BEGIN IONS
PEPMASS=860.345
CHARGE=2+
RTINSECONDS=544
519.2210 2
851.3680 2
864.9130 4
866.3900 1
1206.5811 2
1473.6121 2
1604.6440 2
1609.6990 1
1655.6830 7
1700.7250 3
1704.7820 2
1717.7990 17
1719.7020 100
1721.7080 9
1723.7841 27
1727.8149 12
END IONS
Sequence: DMGYHVSM(ox)M(ox)ADSTSR
ID confidence: 55%
What each peak is:
* 1473.6121 = y13
* 1604.6440 = y14

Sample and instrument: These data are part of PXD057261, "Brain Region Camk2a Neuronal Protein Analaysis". Species of origin: Mus musculus. Conditions of this sample: extract: BONCAT-labelled protein enrichment (DBCO beads). Cleavage enzyme: trypsin. The instrument in this experiment was timsTOF Pro.